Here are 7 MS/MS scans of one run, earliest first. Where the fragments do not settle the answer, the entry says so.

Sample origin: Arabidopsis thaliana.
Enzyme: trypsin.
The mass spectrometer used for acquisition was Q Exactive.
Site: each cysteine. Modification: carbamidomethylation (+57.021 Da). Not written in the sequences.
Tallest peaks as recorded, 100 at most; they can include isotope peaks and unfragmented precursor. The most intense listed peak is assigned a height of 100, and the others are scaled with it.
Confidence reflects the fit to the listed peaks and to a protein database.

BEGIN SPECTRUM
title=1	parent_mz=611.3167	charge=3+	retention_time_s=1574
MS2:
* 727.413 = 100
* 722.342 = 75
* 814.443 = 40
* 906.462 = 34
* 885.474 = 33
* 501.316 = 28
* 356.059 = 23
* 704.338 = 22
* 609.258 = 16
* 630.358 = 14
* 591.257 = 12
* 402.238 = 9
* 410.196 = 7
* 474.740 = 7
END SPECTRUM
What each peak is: 402.238 y4+, 410.196 b7++, 501.316 y5+, 591.257 b5-H2O+, 609.258 b5+, 630.358 y6+, 704.338 b6-H2O+, 722.342 b6+, 727.413 y7+, 814.443 y8+, 885.474 y9+
Assignment: EHVENLPQASPEVGGLR 99%
Modified residues: none
Theoretical neutral mass: 1830.9224 Da
Intensity explained: 85%
Backbone bonds with an ion: 9 of 16

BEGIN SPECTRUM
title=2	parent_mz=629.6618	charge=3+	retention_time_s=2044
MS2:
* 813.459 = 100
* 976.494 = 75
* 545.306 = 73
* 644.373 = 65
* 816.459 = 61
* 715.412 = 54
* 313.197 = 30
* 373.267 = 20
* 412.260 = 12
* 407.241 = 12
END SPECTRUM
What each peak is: 412.260 b4+, 545.306 y5+, 644.373 y6+, 715.412 y7+, 816.459 y8+, 976.494 y9+
Assignment: AQLVSNINACTAVGDVVR 90%
Modified residues: only the fixed ones
Theoretical neutral mass: 1885.9680 Da
Intensity explained: 68%
Backbone bonds with an ion: 6 of 17
Source protein: T-complex protein 1 subunit eta (CCT7, Q9SF16)
Species: Arabidopsis thaliana

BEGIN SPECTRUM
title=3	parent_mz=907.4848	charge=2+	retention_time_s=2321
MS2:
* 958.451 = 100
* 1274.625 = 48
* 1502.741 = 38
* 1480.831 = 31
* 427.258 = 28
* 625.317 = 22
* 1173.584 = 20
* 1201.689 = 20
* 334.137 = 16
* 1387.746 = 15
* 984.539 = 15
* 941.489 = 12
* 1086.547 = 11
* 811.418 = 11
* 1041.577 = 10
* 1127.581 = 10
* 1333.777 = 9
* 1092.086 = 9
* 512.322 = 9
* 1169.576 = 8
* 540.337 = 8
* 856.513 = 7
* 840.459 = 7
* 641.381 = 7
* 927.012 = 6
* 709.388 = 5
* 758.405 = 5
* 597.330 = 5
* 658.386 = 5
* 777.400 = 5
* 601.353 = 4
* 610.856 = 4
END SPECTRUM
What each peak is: 334.137 y2+, 427.258 b4+, 540.337 b5+, 610.856 b12-H2O++, 625.317 internal PPSTIE, 641.381 b6+, 856.513 b8+, 958.451 y8+, 1086.547 y9+, 1173.584 y10+, 1274.625 y11+, 1333.777 b13-H2O+, 1480.831 b14+, 1502.741 y13+
Assignment: VVLDITSKPPSTIEWE 90%
Modified residues: none
Theoretical neutral mass: 1812.9509 Da
Intensity explained: 68%
Backbone bonds with an ion: 7 of 15

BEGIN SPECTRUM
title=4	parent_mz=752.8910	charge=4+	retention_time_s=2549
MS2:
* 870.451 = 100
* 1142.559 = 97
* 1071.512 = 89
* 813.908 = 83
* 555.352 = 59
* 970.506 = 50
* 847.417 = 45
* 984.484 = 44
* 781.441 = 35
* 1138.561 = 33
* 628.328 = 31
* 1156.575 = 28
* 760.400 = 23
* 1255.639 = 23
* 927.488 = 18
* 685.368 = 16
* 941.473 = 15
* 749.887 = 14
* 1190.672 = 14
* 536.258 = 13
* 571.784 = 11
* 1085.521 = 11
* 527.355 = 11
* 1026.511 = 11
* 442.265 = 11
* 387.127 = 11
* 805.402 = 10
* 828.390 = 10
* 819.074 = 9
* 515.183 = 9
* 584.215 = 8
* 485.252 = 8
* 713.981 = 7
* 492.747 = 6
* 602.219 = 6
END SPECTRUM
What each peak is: 442.265 b4+, 492.747 y8++, 527.355 a5+, 536.258 y9++, 555.352 b5+, 571.784 y10++, 628.328 y11++, 760.400 y6+, 781.441 b7+, 805.402 y14-NH3++, 813.908 y14++, 847.417 y7+, 870.451 y15++, 941.473 b8+, 970.506 y17++, 984.484 y8+, 1071.512 y9+, 1138.561 b10-H2O+, 1142.559 y10+, 1156.575 b10+, 1255.639 y11+
Assignment: KVDVLPECQSLIEELLASHSTDLQQR 99%
Modified residues: only the fixed ones
Theoretical neutral mass: 3007.5285 Da
Intensity explained: 84%
Backbone bonds with an ion: 14 of 25

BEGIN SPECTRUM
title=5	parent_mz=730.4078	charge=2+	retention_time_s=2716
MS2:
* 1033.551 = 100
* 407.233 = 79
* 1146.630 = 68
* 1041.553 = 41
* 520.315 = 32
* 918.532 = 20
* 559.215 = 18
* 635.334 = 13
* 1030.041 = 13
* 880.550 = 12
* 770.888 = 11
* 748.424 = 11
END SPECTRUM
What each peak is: 407.233 y3+, 520.315 y4+, 635.334 y5+, 748.424 y6+, 918.532 y8+, 1033.551 y9+, 1146.630 y10+
Assignment: EAIIDGLLDLPYK 99%
Modified residues: none
Theoretical neutral mass: 1458.7970 Da
Intensity explained: 77%
Backbone bonds with an ion: 7 of 12
Source protein: Glutamine--fructose-6-phosphate aminotransferase [isomerizing] 1 (GFAT1, Q9LIP9)
Species: Arabidopsis thaliana

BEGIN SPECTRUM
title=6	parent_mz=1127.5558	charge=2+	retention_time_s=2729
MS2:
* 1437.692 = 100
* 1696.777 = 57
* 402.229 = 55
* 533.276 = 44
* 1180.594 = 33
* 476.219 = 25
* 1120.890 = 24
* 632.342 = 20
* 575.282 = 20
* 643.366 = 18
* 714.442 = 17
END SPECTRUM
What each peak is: 402.229 y4+, 476.219 b5+, 533.276 y5+, 575.282 b6+, 632.342 y6+, 1180.594 y12+, 1437.692 y15+
Assignment: AADAFVELADASGYGLAVMPSAK 90%
Modified residues: none
Theoretical neutral mass: 2253.0987 Da
Intensity explained: 72%
Backbone bonds with an ion: 7 of 22

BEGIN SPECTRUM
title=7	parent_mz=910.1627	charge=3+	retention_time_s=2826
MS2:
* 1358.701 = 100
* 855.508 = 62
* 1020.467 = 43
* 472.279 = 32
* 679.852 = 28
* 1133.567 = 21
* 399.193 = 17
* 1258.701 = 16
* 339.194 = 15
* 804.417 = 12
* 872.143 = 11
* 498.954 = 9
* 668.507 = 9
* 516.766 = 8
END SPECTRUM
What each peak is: 679.852 y12++, 804.417 y7+, 855.508 b8+, 1133.567 y10+, 1358.701 y12+
Assignment: AGIFKPQIPAFTVPQLSEAMDVLQK 60%